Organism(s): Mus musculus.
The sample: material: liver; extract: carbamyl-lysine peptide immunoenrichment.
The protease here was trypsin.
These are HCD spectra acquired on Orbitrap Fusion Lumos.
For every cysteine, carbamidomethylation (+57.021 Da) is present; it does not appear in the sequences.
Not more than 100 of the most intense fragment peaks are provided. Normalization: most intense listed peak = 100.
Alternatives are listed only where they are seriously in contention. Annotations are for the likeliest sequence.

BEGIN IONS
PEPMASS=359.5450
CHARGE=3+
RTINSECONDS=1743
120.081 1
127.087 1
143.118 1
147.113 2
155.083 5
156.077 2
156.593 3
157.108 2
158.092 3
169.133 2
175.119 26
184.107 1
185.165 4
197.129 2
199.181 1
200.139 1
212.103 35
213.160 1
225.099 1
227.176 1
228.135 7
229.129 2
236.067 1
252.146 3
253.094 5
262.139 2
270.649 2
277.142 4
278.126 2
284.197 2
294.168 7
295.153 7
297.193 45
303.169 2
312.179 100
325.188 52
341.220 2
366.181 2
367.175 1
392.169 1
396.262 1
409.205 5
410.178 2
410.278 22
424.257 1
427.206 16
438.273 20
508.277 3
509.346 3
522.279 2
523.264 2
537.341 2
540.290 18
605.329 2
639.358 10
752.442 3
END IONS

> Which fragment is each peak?
y1 at 175.119, y2 at 312.179, y2^2 at 156.593, y3 at 427.206, y4 at 540.290, y4^2 at 270.649, y5 at 639.358, y6 at 752.442, b2 at 155.083, b3 at 212.103, b4 at 325.188, b5 at 438.273, b6 at 537.341, y1-H2O at 157.108, y1-NH3 at 158.092, y2-H2O at 294.168, y2-NH3 at 295.153, y3-NH3 at 410.178, y4-H2O at 522.279, y4-NH3 at 523.264, a2 at 127.087, a3 at 184.107, a4 at 297.193, a5 at 410.278, a6 at 509.346, int. LV-CO at 185.165, int. LL-CO at 199.181, int. LV at 213.160, int. DH-CO at 225.099, int. LL at 227.176, int. GGL at 228.135, int. DH at 253.094, int. GLL at 284.197, int. GGLL at 341.220, int. IDH at 366.181

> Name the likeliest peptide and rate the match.
PGGLLVIDHR
Confidence: almost certain, 99%

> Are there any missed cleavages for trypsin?
Zero missed sites.

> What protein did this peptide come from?
Glycine N-methyltransferase (Gnmt, Q9QXF8), residues 167 to 176.

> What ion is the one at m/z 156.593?
Ion y2^2 is the peak at m/z 156.593: the last 2 residues (HR), charge 2+.